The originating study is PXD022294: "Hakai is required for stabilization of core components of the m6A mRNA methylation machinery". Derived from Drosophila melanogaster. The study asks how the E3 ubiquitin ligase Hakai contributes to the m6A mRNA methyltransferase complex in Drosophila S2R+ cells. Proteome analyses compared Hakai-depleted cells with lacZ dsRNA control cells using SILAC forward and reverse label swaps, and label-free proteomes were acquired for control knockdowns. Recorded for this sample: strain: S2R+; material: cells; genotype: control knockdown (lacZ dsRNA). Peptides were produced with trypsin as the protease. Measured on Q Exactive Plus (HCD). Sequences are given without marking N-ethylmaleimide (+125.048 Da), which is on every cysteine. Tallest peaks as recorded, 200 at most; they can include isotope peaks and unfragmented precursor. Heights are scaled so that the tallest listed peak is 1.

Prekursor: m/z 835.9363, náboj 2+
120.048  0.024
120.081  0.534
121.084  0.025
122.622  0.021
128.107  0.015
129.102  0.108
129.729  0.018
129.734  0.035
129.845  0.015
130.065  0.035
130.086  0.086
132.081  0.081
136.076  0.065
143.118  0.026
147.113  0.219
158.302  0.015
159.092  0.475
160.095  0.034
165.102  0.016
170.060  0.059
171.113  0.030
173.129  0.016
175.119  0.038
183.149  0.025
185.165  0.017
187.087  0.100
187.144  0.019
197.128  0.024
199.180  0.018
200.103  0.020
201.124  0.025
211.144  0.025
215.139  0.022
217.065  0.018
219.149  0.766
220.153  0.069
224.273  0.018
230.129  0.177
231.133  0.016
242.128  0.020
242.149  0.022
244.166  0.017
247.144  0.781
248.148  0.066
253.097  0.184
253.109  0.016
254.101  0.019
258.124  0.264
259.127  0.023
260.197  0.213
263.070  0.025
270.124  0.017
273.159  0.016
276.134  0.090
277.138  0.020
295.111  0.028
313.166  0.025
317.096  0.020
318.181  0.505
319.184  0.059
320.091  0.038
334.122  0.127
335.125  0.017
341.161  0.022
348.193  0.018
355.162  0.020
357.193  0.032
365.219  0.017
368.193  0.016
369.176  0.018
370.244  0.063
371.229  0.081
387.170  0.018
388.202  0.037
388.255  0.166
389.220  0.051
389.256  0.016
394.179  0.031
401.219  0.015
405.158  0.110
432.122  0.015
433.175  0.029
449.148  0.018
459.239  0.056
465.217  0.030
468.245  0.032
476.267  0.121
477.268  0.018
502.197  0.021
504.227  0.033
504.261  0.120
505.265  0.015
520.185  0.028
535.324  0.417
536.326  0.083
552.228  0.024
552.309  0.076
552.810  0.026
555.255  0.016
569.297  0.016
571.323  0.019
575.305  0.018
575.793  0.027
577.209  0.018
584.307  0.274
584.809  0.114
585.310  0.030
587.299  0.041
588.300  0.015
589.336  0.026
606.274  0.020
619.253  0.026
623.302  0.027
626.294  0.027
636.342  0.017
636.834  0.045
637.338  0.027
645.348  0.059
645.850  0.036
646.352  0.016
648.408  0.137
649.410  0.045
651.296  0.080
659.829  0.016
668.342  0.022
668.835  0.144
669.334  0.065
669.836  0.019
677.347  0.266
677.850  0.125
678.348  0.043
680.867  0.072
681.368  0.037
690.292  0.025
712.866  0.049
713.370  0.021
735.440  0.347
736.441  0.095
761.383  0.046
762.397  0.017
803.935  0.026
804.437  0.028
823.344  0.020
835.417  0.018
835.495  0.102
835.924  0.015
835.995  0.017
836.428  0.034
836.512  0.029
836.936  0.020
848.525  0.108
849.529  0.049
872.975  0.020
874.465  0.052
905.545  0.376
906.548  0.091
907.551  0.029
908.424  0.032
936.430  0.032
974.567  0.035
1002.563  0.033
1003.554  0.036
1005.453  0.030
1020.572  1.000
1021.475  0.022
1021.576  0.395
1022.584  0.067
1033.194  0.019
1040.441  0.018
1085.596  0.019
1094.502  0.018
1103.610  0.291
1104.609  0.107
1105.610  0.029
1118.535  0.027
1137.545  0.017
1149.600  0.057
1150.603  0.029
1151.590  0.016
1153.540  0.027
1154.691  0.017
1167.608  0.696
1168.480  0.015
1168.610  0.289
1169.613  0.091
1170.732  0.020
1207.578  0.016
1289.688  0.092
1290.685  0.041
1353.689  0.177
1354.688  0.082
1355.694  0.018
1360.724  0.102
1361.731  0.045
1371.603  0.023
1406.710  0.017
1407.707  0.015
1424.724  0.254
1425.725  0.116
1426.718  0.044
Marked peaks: 147.113 is y1 | 260.197 is y2 | 388.255 is y3 | 535.324 is y4 | 648.408 is y5 | 735.440 is y6 | 848.525 is y7 | 905.545 is y8 | 1020.572 is y9 | 1167.608 is y10 | 584.307 is y10^2 | 1353.689 is y11 | 677.347 is y11^2 | 1424.724 is y12 | 712.866 is y12^2 | 762.397 is y13^2 | 247.144 is b2 | 318.181 is b3 | 504.261 is b4 | 651.296 is b5 | 823.344 is b7 | 936.430 is b8 | 129.102 is y1-H2O | 130.086 is y1-NH3 | 370.244 is y3-H2O | 371.229 is y3-NH3 | 1002.563 is y9-H2O | 1003.554 is y9-NH3 | 1103.610 is y10-CH4SO | 1149.600 is y10-H2O | 552.309 is y10-CH4SO^2 | 575.305 is y10-H2O^2 | 575.793 is y10-NH3^2 | 1289.688 is y11-CH4SO | 645.348 is y11-CH4SO^2 | 668.342 is y11-H2O^2 | 668.835 is y11-NH3^2 | 1360.724 is y12-CH4SO | 1406.710 is y12-H2O | 680.867 is y12-CH4SO^2 | 587.299 is b5-CH4SO | 1005.453 is b9-H2O | 1118.535 is b10-H2O | 219.149 is a2 | 476.267 is a4 | 623.302 is a5 | 803.935 is prec-CH4SO^2 | 143.118 is VA-CO internal | 171.113 is VA internal | 173.129 is LS-CO internal | 201.124 is LS internal | 230.129 is AW-CO internal | 242.149 is QI internal | 258.124 is AW internal | 263.070 is M[Oxidation]N[Deamidated] internal | 276.134 is FQ internal | 320.091 is M[Oxidation]N[Deamidated]G internal | 334.122 is WM[Oxidation] internal | 348.193 is SIF internal | 357.193 is VAW internal | 389.220 is IFQ internal | 405.158 is AWM[Oxidation] internal | 433.175 is M[Oxidation]N[Deamidated]GL internal | 449.148 is WM[Oxidation]N[Deamidated] internal | 504.227 is VAWM[Oxidation] internal | 520.185 is AWM[Oxidation]N[Deamidated] internal | 120.081 is F immonium | 159.092 is W immonium | 121.084 is F immonium isotope | 160.095 is W immonium isotope | 220.153 is a2 isotope | 231.133 is AW-CO internal isotope | 248.148 is b2 isotope | 259.127 is AW internal isotope | 277.138 is FQ internal isotope | 319.184 is b3 isotope | 335.125 is WM[Oxidation] internal isotope | 389.256 is y3 isotope | 477.268 is a4 isotope | 505.265 is b4 isotope | 536.326 is y4 isotope | 552.810 is y10-CH4SO^2 isotope | 584.809 is y10^2 isotope | 585.310 is y10^2 2nd isotope | 588.300 is b5-CH4SO isotope | 645.850 is y11-CH4SO^2 isotope | 646.352 is y11-CH4SO^2 2nd isotope | 649.410 is y5 isotope | 669.334 is y11-NH3^2 isotope | 669.836 is y11-NH3^2 2nd isotope | 677.850 is y11^2 isotope | 678.348 is y11^2 2nd isotope | 681.368 is y12-CH4SO^2 isotope | 713.370 is y12^2 isotope | 736.441 is y6 isotope | 804.437 is prec-CH4SO^2 isotope | 849.529 is y7 isotope | 906.548 is y8 isotope | 907.551 is y8 2nd isotope | 1021.576 is y9 isotope | 1022.584 is y9 2nd isotope | 1104.609 is y10-CH4SO isotope | 1105.610 is y10-CH4SO 2nd isotope | 1150.603 is y10-H2O isotope | 1168.610 is y10 isotope | 1169.613 is y10 2nd isotope | 1290.685 is y11-CH4SO isotope | 1354.688 is y11 isotope | 1355.694 is y11 2nd isotope | 1361.731 is y12-CH4SO isotope | 1407.707 is y12-H2O isotope | 1425.725 is y12 isotope | 1426.718 is y12 2nd isotope
First choice: FVAWM[Oxidation]N[Deamidated]GLSIFQIK
Certainty: 99%
PTMs: oxidation on M5 and deamidation on N6
Chemical formula: C80H119N17O20S
Calculated monoisotopic mass: 1669.8538 Da
Error: +2.5 ppm
Share of listed intensity explained: 85%
Cleavages seen: 13 of 13
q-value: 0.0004
Protein's organism: Drosophila melanogaster
Observed mass: 1669.858 Da
Order not fixed by the main ion series: none